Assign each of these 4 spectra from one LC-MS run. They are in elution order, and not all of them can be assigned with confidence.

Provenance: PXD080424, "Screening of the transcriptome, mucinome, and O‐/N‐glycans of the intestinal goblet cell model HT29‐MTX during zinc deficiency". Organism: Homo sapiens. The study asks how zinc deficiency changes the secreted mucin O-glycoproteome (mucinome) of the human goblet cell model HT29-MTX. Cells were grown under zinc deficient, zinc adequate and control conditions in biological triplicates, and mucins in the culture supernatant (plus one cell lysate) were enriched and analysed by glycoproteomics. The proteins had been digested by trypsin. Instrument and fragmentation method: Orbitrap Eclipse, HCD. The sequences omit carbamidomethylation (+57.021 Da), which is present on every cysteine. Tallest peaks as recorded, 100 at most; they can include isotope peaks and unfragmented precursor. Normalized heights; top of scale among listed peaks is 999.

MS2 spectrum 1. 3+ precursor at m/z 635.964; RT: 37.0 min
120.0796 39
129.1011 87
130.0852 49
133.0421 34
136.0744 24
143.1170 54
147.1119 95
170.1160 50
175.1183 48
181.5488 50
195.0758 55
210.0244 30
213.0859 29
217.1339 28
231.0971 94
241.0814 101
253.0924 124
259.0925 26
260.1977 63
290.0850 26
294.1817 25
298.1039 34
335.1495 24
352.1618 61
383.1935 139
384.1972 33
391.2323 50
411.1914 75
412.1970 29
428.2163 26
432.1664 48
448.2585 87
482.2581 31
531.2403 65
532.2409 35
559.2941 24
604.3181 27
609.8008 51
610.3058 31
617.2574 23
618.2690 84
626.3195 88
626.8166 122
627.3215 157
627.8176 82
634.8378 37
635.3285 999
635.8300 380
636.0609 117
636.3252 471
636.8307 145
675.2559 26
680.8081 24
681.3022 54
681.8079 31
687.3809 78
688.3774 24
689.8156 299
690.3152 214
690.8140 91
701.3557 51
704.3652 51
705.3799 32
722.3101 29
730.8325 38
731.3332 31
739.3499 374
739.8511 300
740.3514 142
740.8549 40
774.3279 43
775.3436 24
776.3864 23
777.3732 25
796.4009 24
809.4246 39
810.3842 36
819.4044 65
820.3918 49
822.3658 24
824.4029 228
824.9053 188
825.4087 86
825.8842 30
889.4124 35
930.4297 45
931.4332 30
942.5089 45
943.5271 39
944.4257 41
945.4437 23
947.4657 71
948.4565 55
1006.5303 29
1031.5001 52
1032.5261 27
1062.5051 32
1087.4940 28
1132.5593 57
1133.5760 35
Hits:
1) EEGLVCRN(+0.98)QDQQGPFK | 85%
2) EEGLVCRNQ(+0.98)DQQGPFK | 10%
Positional isomers that this scan does not fully resolve.
Fragment matches for the leading candidate: 120.0796 -> immonium F | 130.0852 -> y_1-NH3 | 133.0421 -> immonium C(cam) | 147.1119 -> y_1 | 231.0971 -> a_2 | 241.0814 -> b_2-H2O | 259.0925 -> b_2 | 294.1817 -> y_2 | 298.1039 -> b_3-H2O | 391.2323 -> y_3 | 411.1914 -> b_4-H2O | 412.1970 -> b_4-H2O isotope | 432.1664 -> int(CRN(+0.98)) | 448.2585 -> y_4 | 531.2403 -> int(VCRN(+0.98)) | 532.2409 -> int(VCRN(+0.98)) isotope | 559.2941 -> y_5-NH3 | 609.8008 -> y_10^2+ | 610.3058 -> y_10^2+ isotope | 680.8081 -> y_11-H2O^2+ | 681.3022 -> y_11-NH3^2+ | 681.8079 -> y_11-NH3^2+ isotope | 689.8156 -> y_11^2+ | 690.3152 -> y_11^2+ isotope | 690.8140 -> y_11^2+ 2nd isotope | 704.3652 -> y_6 | 730.8325 -> y_12-NH3^2+ | 731.3332 -> y_12-NH3^2+ isotope | 739.3499 -> y_12^2+ | 739.8511 -> y_12^2+ isotope | 740.3514 -> y_12^2+ 2nd isotope | 740.8549 -> y_12^2+ 3rd isotope | 819.4044 -> y_7 | 824.4029 -> y_14^2+ | 824.9053 -> y_14^2+ isotope | 825.4087 -> y_14^2+ 2nd isotope | 930.4297 -> y_8-NH3 | 931.4332 -> y_8-NH3 isotope | 947.4657 -> y_8 | 1062.5051 -> y_9 | 1087.4940 -> b_9

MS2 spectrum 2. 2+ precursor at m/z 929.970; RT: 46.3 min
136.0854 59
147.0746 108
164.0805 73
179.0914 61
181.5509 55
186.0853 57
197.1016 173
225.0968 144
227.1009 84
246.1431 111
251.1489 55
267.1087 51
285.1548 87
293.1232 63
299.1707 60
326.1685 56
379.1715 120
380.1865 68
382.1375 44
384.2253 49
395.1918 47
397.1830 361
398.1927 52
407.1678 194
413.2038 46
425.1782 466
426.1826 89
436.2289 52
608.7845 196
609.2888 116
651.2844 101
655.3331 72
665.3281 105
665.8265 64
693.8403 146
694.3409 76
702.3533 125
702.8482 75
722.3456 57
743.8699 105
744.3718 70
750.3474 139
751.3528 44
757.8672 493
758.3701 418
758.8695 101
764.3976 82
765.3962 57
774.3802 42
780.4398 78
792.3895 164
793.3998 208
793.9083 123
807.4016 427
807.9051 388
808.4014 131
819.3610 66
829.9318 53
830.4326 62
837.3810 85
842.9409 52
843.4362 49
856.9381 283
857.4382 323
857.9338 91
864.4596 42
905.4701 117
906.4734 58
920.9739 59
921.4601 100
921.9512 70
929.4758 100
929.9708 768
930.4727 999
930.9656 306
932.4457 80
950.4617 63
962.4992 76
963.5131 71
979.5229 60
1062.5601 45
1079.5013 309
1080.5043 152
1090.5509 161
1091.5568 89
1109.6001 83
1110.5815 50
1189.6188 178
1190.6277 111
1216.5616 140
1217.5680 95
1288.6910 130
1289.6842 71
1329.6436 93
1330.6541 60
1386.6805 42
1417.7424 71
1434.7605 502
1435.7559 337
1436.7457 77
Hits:
1) AESHPEVSIEHLGQVVQ | 99%
Fragment matches: 147.0746 -> y_1 | 225.0968 -> int(SH) | 227.1009 -> int(PE) | 246.1431 -> y_2 | 251.1489 -> int(HL) | 267.1087 -> int(EH) | 285.1548 -> int(GQV) | 299.1707 -> int(LGQ) | 384.2253 -> int(GQVV) | 397.1830 -> a_4 | 407.1678 -> b_4-H2O | 413.2038 -> int(PEVS) | 425.1782 -> b_4 | 426.1826 -> b_4 isotope | 436.2289 -> int(HLGQ) | 608.7845 -> b_11^2+ | 609.2888 -> b_11^2+ isotope | 651.2844 -> b_6 | 655.3331 -> int(PEVSIE) | 665.3281 -> b_12^2+ | 665.8265 -> b_12^2+ isotope | 693.8403 -> b_13^2+ | 694.3409 -> b_13^2+ isotope | 722.3456 -> a_7 | 750.3474 -> b_7 | 751.3528 -> b_7 isotope | 757.8672 -> b_14^2+ | 758.3701 -> b_14^2+ isotope | 758.8695 -> b_14^2+ 2nd isotope | 780.4398 -> y_7 | 807.4016 -> b_15^2+ | 807.9051 -> b_15^2+ isotope | 808.4014 -> b_15^2+ 2nd isotope | 819.3610 -> b_8-H2O | 829.9318 -> y_15^2+ | 830.4326 -> y_15^2+ isotope | 837.3810 -> b_8 | 856.9381 -> b_16^2+ | 857.4382 -> b_16^2+ isotope | 857.9338 -> b_16^2+ 2nd isotope | 920.9739 -> prec-H2O^2+ | 921.4601 -> prec-NH3^2+ | 929.9708 -> prec^2+ | 930.4727 -> prec^2+ isotope | 932.4457 -> b_9-H2O | 950.4617 -> b_9 | 1079.5013 -> b_10 | 1080.5043 -> b_10 isotope | 1109.6001 -> y_10 | 1216.5616 -> b_11 | 1217.5680 -> b_11 isotope | 1329.6436 -> b_12 | 1330.6541 -> b_12 isotope | 1386.6805 -> b_13 | 1417.7424 -> y_13-NH3 | 1434.7605 -> y_13 | 1435.7559 -> y_13 isotope

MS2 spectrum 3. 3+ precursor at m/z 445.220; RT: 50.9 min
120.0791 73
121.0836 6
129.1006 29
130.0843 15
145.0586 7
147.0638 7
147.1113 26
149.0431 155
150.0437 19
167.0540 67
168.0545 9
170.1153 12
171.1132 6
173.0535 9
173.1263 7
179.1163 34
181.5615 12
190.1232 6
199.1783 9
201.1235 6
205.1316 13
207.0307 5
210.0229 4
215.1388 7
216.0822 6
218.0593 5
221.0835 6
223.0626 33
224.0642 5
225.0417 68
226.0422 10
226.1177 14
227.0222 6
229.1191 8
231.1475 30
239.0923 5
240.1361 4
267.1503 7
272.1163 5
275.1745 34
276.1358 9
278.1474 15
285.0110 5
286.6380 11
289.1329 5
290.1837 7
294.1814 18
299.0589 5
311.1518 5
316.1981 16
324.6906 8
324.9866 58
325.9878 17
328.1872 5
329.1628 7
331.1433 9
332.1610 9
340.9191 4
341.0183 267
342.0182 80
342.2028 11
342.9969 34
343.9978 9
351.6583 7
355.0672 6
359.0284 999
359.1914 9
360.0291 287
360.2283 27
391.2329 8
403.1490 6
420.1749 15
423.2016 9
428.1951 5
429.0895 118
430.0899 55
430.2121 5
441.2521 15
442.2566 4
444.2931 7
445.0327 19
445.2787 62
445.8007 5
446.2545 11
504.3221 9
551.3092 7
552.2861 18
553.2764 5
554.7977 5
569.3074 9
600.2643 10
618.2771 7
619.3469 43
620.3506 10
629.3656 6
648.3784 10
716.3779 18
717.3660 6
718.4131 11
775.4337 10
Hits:
1) KCMPTFQFFK | 90%
Fragment matches: 120.0791 -> immonium F | 121.0836 -> immonium F isotope | 130.0843 -> y_1-NH3 | 147.1113 -> y_1 | 289.1329 -> b_2 | 294.1814 -> y_2 | 403.1490 -> b_3-NH3 | 420.1749 -> b_3 | 441.2521 -> y_3 | 442.2566 -> y_3 isotope | 552.2861 -> y_4-NH3 | 569.3074 -> y_4 | 600.2643 -> b_5-H2O | 618.2771 -> b_5 | 716.3779 -> y_5

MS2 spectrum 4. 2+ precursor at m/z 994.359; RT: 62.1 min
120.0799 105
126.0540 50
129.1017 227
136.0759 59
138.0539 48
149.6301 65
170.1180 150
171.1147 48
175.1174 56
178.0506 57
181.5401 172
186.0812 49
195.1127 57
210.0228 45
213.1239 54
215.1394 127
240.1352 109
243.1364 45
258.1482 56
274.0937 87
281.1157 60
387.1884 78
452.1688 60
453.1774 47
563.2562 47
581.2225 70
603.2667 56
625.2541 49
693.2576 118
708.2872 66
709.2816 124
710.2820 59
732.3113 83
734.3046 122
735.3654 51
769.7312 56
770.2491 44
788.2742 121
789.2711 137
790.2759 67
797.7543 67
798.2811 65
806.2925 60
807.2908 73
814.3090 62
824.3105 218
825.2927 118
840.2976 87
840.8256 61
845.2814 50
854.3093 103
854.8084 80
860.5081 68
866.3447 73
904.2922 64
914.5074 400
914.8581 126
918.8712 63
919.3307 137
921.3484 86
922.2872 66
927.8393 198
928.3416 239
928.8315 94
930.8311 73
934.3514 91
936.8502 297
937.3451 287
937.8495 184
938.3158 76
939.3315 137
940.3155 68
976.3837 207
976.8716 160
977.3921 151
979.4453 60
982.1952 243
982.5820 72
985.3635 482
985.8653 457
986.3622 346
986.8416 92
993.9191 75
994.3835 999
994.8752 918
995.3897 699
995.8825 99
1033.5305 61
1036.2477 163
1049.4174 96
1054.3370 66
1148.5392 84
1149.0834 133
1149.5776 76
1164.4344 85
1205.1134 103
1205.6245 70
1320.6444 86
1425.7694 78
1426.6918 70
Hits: unidentified